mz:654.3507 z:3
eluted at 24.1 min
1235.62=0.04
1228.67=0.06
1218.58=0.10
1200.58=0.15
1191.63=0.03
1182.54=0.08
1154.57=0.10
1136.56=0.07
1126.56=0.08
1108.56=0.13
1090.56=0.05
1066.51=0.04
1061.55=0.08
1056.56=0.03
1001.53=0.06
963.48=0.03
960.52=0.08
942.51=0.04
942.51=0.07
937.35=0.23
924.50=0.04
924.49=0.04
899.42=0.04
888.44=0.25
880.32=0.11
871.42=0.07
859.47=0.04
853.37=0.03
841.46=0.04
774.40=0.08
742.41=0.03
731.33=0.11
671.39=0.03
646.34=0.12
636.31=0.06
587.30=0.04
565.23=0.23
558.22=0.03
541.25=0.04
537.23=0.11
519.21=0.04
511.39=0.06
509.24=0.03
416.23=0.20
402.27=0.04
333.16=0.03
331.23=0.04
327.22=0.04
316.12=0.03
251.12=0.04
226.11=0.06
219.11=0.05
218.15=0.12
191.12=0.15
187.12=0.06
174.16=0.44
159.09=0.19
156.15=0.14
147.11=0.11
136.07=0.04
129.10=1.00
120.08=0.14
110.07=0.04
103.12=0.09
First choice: AFNKPLSTTLNQDEAIAK - 0.99
Molecular formula: C86H141N23O29
Backbone bonds with an ion: 12 of 17
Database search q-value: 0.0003
Measured neutral mass: 1960.030 Da
Stretches of unproven order: A1-F2, K4-L6, S7-T8, D13-E14
Ion assignments:
129.10: y(1)-H2O
888.44: y(8)
191.12: a(2)
120.08: imm(F)
646.34: y(6)
218.15: y(2)
147.11: y(1)
774.40: y(7)
960.52: b(9)
871.42: y(8)-NH3
942.51: b(9)-H2O
1001.53: y(9)
219.11: b(2)
841.46: b(8)-H2O
402.27: y(4)
331.23: y(3)
859.47: b(8)
1056.56: b(10)-NH3
671.39: b(6)
333.16: b(3)

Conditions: For digestion, trypsin was used.